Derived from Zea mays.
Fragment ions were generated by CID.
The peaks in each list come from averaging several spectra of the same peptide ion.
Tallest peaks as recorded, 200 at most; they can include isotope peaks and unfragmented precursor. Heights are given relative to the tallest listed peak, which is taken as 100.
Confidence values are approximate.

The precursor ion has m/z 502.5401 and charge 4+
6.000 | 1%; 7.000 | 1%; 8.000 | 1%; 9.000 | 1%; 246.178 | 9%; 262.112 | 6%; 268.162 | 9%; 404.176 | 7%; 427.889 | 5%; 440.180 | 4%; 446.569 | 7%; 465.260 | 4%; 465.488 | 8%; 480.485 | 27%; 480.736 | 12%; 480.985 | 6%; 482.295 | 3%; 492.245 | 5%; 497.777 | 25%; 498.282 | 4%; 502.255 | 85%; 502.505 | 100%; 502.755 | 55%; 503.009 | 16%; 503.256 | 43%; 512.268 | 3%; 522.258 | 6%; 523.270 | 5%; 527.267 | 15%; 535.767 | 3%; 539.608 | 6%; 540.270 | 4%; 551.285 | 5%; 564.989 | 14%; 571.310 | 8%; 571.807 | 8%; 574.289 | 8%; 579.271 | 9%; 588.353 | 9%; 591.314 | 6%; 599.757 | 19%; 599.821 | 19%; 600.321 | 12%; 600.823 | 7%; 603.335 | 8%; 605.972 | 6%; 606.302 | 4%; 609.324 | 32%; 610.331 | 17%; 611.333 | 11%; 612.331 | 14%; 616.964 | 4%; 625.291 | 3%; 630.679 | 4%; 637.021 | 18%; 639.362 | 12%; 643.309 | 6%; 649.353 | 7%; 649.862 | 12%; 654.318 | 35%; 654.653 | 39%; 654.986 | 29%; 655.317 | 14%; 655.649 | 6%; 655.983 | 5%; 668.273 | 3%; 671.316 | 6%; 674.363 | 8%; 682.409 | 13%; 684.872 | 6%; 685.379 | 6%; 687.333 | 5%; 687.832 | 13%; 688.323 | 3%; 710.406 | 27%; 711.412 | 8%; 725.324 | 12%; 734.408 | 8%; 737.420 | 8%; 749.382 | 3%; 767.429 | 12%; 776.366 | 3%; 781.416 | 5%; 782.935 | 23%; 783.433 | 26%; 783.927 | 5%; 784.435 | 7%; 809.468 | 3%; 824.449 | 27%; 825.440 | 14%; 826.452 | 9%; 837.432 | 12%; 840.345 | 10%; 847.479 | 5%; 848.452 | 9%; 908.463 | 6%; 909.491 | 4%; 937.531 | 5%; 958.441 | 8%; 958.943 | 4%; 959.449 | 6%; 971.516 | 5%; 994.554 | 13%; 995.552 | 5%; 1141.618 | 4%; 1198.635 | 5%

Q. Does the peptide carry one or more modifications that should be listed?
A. No, nothing to report.

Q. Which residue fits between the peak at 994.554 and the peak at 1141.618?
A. Gap: 147.064 | Match: phenylalanine (F) | Residue mass: 147.068

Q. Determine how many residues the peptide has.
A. Peptide length = 19 residues.

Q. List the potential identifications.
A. VTNKPVAVGFGISKPEHVK 0.99

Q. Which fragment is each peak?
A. 246.178: y2, 512.268: y4, 609.324: y5, 737.420: y6, 824.449: y7, 937.531: y8, 994.554: y9, 497.777: y9^2+, 1141.618: y10, 571.310: y10^2+, 1198.635: y11, 599.821: y11^2+, 649.353: y12^2+, 684.872: y13^2+, 734.408: y14^2+, 782.935: y15^2+, 564.989: y16^3+, 639.362: b6, 710.406: b7, 809.468: b8, 591.314: y5-18, 523.270: b5-17, 682.409: a7, 262.112: internal GFG, 268.162: internal PVA, 492.245: internal KPEH, 498.282: y9^2+ isotope, 571.807: y10^2+ isotope, 600.321: y11^2+ isotope, 600.823: y11^2+ 2nd isotope, 610.331: y5 isotope, 611.333: y5 2nd isotope, 685.379: y13^2+ isotope, 711.412: b7 isotope, 783.433: y15^2+ isotope, 783.927: y15^2+ 2nd isotope, 784.435: y15^2+ 3rd isotope, 825.440: y7 isotope, 826.452: y7 2nd isotope, 995.552: y9 isotope

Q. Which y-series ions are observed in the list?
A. y2, y4, y5, y6, y7, y8, y9, y10, y11, y12, y13, y14, y15 and y16.